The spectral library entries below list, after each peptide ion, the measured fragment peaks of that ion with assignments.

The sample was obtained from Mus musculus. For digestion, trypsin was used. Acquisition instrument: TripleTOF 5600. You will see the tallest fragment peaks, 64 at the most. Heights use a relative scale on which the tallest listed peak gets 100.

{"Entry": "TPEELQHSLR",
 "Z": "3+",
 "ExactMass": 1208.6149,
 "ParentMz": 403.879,
 "peaks": [[171.11, 19, "a2"], [199.11, 29, "b2"], [201.11, 19], [225.12, 15], [288.19, 24], [353.17, 19], [354.16, 19], [356.15, 21], [370.21, 81], [375.23, 62, "y3"], [426.21, 15], [469.24, 19], [490.24, 33], [495.27, 19, "y4-NH3"], [506.26, 38, "y8^2"], [512.29, 78, "y4"], [565.29, 30], [579.30, 29], [587.32, 15], [623.32, 24, "y5-NH3"], [640.35, 53, "y5"], [694.31, 14], [753.43, 62, "y6"], [881.45, 24], [882.49, 34, "y7"], [923.46, 15], [993.49, 19], [993.51, 32, "y8-H2O"], [994.46, 5], [1011.51, 14, "y8"], [1071.59, 14], [1108.60, 100, "y9"]]}
ID confidence: 0.99

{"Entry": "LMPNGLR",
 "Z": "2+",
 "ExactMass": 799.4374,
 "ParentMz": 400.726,
 "peaks": [[124.11, 2], [136.08, 2], [143.12, 2], [169.13, 16], [201.12, 5], [217.13, 20, "a2"], [228.12, 2], [245.13, 8, "b2"], [257.16, 4], [270.15, 4, "y5-NH3^2"], [278.66, 27, "y5^2"], [328.18, 2], [345.23, 4, "y3"], [374.24, 2], [433.73, 4], [440.24, 3], [442.23, 3], [459.27, 12, "y4"], [511.25, 2], [515.33, 2], [539.30, 6, "y5-NH3"], [554.60, 2], [556.32, 100, "y5"], [571.38, 2], [626.41, 2], [629.38, 5], [654.41, 2], [687.36, 5, "y6"], [747.38, 2]]}
ID confidence: 0.99

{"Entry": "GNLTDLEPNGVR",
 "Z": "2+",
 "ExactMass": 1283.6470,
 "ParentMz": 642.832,
 "peaks": [[129.10, 9], [172.08, 19], [252.13, 10], [285.16, 18, "b3"], [341.19, 10], [351.17, 17], [386.20, 13, "b4"], [501.24, 9], [518.22, 9], [542.30, 65, "y5"], [593.31, 9], [614.30, 9], [625.31, 9], [628.30, 13], [637.01, 9], [671.34, 60, "y6"], [726.33, 9, "b7-NH3"], [743.36, 22, "b7"], [784.43, 48, "y7"], [899.46, 48, "y8"], [911.55, 9], [944.51, 9], [1000.51, 100, "y9"], [1024.48, 9], [1043.55, 13], [1095.56, 9], [1113.60, 9, "y10"], [1157.54, 9], [1284.68, 87]]}
ID confidence: 0.99

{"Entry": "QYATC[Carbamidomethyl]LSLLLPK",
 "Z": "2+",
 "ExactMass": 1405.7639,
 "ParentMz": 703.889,
 "peaks": [[129.09, 25], [159.10, 25], [185.13, 22], [226.12, 22], [244.17, 86, "y2"], [247.10, 25], [248.10, 25], [269.16, 22], [292.14, 22], [343.15, 22], [356.19, 22], [358.15, 22], [363.16, 43, "b3"], [366.17, 22], [392.18, 22], [402.24, 43], [412.24, 35], [444.21, 22], [470.33, 32, "y4"], [505.20, 25], [535.22, 14], [583.43, 32, "y5"], [584.32, 32], [601.34, 68], [627.80, 26], [653.85, 26], [670.46, 43, "y6"], [672.38, 43], [673.38, 54], [694.89, 54, "precursor-H2O^2"], [710.37, 65], [766.93, 32], [769.29, 43], [783.54, 57, "y7"], [785.46, 43], [786.44, 86], [789.33, 32], [856.49, 79], [858.46, 26], [871.39, 33], [919.39, 33], [936.43, 22], [943.57, 96, "y8"], [954.50, 22], [970.57, 22], [1003.40, 22], [1009.59, 22], [1011.37, 22], [1032.50, 70, "b9-H2O"], [1044.64, 75], [1048.16, 22], [1067.43, 100], [1068.46, 47], [1069.40, 21], [1115.65, 97, "y10"], [1137.46, 95], [1139.43, 86], [1145.63, 65], [1322.61, 49], [1325.57, 22], [1436.66, 33]]}
ID confidence: 0.99